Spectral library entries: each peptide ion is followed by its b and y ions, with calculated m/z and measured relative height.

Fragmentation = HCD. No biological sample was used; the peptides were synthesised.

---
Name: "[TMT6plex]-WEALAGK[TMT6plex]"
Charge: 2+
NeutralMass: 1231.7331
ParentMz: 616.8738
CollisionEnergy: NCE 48
moz: [376.276, 416.250, 433.297, 504.334, 545.292, 616.329, 617.418, 688.456, 729.413, 800.450, 817.498]
intensity: [25, 48, 51, 48, 100, 74, 18, 20, 29, 11, 13]
label: ["y1", "b1", "y2", "y3", "b2", "b3", "y4", "y5", "b4", "b5", "y6"]

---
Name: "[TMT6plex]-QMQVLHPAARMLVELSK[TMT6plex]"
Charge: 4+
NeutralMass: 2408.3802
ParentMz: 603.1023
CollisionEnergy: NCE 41
moz: [358.229, 376.276, 454.594, 463.308, 483.773, 489.269, 567.818, 576.392, 602.868, 603.337, 617.328, 638.386, 673.905, 681.387, 705.434, 716.396, 722.431, 790.961, 804.503, 829.480, 917.587, 966.539, 1048.627]
intensity: [43, 32, 1, 24, 2, 42, 2, 16, 8, 15, 100, 13, 14, 3, 12, 51, 36, 3, 7, 17, 5, 3, 8]
label: ["b1", "y1", "b10+++", "y2", "b6++", "b2", "b8++", "y3", "y8++", "b9++", "b3", "y9++", "y10++", "b10++", "y4", "b4", "y11++", "y12++", "y5", "b5", "y6", "b6", "y7"]

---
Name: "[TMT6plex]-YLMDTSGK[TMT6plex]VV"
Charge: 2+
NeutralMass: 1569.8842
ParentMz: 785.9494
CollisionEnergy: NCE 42
moz: [393.234, 506.318, 574.413, 631.434, 637.358, 677.876, 718.466, 752.385, 819.514, 853.433, 934.541, 940.465, 997.486, 1065.581, 1178.665]
intensity: [100, 58, 12, 21, 22, 16, 14, 67, 28, 13, 17, 6, 8, 14, 10]
label: ["b1", "b2", "y3", "y4", "b3", "b8++", "y5", "b4", "y6", "b5", "y7", "b6", "b7", "y8", "y9"]

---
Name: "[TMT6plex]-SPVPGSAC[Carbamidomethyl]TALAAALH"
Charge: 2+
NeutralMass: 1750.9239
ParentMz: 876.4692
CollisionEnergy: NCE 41
moz: [156.077, 269.161, 317.202, 340.198, 411.235, 414.255, 482.272, 513.323, 667.398, 754.430, 825.467, 985.497, 1086.545, 1157.582, 1270.666, 1341.703]
intensity: [100, 16, 18, 4, 3, 3, 1, 74, 4, 8, 14, 4, 4, 6, 2, 2]
label: ["y1", "y2", "b1", "y3", "y4", "b2", "y5", "b3", "b5", "b6", "b7", "b8", "b9", "b10", "b11", "b12"]

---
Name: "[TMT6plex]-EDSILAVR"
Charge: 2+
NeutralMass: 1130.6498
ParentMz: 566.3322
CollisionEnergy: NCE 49
moz: [175.119, 274.187, 345.224, 359.213, 458.309, 474.240, 561.272, 571.393, 658.425, 674.356, 773.452, 787.440, 858.477]
intensity: [95, 10, 10, 17, 8, 59, 100, 4, 34, 69, 7, 28, 8]
label: ["y1", "y2", "y3", "b1", "y4", "b2", "b3", "y5", "y6", "b4", "y7", "b5", "b6"]

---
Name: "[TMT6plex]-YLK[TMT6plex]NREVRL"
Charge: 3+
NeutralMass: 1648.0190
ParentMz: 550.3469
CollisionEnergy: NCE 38
moz: [132.102, 288.203, 336.711, 387.271, 393.234, 432.291, 489.313, 506.318, 516.314, 567.363, 572.362, 628.904, 631.885]
intensity: [5, 6, 5, 100, 14, 11, 9, 22, 15, 26, 5, 8, 85]
label: ["y1", "y2", "y5++", "y3", "b1", "b3++", "b4++", "b2", "y4", "b5++", "y7++", "y8++", "b6++"]

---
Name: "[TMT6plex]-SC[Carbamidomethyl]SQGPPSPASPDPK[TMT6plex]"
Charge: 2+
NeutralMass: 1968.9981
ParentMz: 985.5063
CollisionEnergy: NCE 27
moz: [473.328, 477.233, 564.265, 611.337, 685.408, 692.323, 749.345, 772.440, 940.530, 1030.483, 1198.572, 1221.668, 1278.689, 1285.604, 1497.684]
intensity: [100, 1, 1, 2, 5, 5, 7, 2, 4, 4, 1, 2, 1, 2, 11]
label: ["y2", "b2", "b3", "y10++", "y4", "b4", "b5", "y5", "y7", "b8", "b10", "y10", "y11", "b11", "b13"]